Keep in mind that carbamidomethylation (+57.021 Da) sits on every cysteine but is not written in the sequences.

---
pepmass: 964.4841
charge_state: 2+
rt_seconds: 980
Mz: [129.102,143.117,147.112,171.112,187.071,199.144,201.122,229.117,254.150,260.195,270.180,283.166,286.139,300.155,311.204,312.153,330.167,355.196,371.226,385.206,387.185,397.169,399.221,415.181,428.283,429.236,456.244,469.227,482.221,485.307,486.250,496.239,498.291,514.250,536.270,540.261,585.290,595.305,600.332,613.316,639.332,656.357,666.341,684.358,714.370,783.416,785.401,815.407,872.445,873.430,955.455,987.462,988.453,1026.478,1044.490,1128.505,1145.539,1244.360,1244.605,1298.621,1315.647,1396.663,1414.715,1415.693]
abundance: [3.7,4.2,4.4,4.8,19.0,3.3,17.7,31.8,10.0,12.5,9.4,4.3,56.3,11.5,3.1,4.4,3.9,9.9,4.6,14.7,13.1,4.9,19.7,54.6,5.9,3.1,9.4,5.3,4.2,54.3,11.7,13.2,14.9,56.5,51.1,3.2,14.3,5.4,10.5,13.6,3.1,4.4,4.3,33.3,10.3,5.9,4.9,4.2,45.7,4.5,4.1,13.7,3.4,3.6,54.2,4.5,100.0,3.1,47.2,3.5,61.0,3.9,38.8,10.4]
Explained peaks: y1 at 147.112; y2 at 260.195; y4 at 428.283; y5 at 485.307; y6 at 600.332; y7 at 714.370; y9 at 872.445; y10 at 987.462; y11 at 1044.490; y12 at 1145.539; y13 at 1244.605; y14 at 1315.647; y15 at 1414.715; b2 at 229.117; b3 at 286.139; b4 at 415.181; b5 at 514.250; b6 at 613.316; b7 at 684.358; b8 at 783.416; y1-H2O at 129.102; y11-H2O at 1026.478; y12-NH3 at 1128.505; y14-NH3 at 1298.621; b4-H2O at 397.169; b5-H2O at 496.239; b6-H2O at 595.305; b7-H2O at 666.341; a2 at 201.122; a4 at 387.185; a5 at 486.250; a7 at 656.357; int. LG-CO at 143.117; int. LG at 171.112; int. GE at 187.071; int. VV at 199.144; int. VVA at 270.180; int. LGE at 300.155; int. VAVT at 371.226; int. GEVV at 385.206; int. LGEV at 399.221
Match: DLGEVVAVTGDGTNDGPALK (prob. 0.99)
Modified residues: none | Calculated mass: 1926.9535 Da | Precursor error: +0.1 ppm | Bond coverage: 16 of 19 | Protein's organism: Dictyostelium discoideum | Precursor neutral mass: 1926.954 Da | Order taken from the database: D1-L2, G12-T13, P17-A18

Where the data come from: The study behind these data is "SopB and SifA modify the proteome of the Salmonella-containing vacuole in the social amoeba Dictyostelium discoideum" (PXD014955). Organisms in this study: Dictyostelium discoideum and Salmonella enterica subsp. enterica serovar Typhimurium str. 14028S. Recorded for this sample: fraction: gel slice 1. Cleavage enzyme: trypsin. MS instrument: Q Exactive | fragmentation: HCD.